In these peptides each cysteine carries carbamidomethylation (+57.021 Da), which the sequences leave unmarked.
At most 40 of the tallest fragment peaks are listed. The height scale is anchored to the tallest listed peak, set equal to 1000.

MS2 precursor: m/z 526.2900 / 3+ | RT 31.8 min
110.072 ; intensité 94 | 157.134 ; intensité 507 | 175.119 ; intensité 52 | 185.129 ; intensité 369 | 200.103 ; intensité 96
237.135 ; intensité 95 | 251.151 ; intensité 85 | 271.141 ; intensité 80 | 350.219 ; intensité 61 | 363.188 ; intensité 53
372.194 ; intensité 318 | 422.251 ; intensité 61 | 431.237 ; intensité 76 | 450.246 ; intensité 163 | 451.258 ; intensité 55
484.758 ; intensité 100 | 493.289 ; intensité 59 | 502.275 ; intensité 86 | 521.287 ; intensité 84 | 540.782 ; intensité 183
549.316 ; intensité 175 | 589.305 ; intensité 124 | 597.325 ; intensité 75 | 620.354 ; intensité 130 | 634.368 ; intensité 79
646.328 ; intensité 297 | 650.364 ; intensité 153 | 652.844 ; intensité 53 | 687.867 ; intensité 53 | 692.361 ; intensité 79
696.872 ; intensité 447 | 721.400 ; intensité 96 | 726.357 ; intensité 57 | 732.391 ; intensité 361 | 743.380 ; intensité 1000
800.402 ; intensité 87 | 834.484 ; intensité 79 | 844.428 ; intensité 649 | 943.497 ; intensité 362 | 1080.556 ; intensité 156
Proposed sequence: LAAQLHVTPGSAQQR 0.99
Formula: C67H113N23O21
Monoisotopic mass: 1575.8481 Da
Precursor error: +0.0 ppm
Explained intensity: 85%
Cleavages seen: 12 of 14
From protein: Bcl-2-like protein 2 (BCL2L2, Q92843)
Protein's organism: Homo sapiens
Fragment ions:
110.072 ; intensité 94 "imm(H)" | 157.134 ; intensité 507 "a2" | 175.119 ; intensité 52 "y1" | 185.129 ; intensité 369 "b2" | 200.103 ; intensité 96 "int(AQ)"
237.135 ; intensité 95 "int(HV)" | 251.151 ; intensité 85 "int(LH)" | 271.141 ; intensité 80 "int(AAQ)" | 350.219 ; intensité 61 "int(LHV)" | 363.188 ; intensité 53 "y7-H2O 2+"
372.194 ; intensité 318 "y7 2+" | 422.251 ; intensité 61 "?" | 431.237 ; intensité 76 "y3" | 450.246 ; intensité 163 "int(AQLH)" | 451.258 ; intensité 55 "?"
484.758 ; intensité 100 "?" | 493.289 ; intensité 59 "?" | 502.275 ; intensité 86 "y4" | 521.287 ; intensité 84 "?" | 540.782 ; intensité 183 "y10 2+"
549.316 ; intensité 175 "?" | 589.305 ; intensité 124 "y5" | 597.325 ; intensité 75 "y11 2+" | 620.354 ; intensité 130 "?" | 634.368 ; intensité 79 "b6"
646.328 ; intensité 297 "y6" | 650.364 ; intensité 153 "?" | 652.844 ; intensité 53 "y12-NH3 2+" | 687.867 ; intensité 53 "y13-H2O 2+" | 692.361 ; intensité 79 "?"
696.872 ; intensité 447 "y13 2+" | 721.400 ; intensité 96 "?" | 726.357 ; intensité 57 "y7-NH3" | 732.391 ; intensité 361 "y14 2+" | 743.380 ; intensité 1000 "y7"
800.402 ; intensité 87 "?" | 834.484 ; intensité 79 "b8" | 844.428 ; intensité 649 "y8" | 943.497 ; intensité 362 "y9" | 1080.556 ; intensité 156 "y10"

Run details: The analysed material came from Homo sapiens. Fragmentation used: HCD.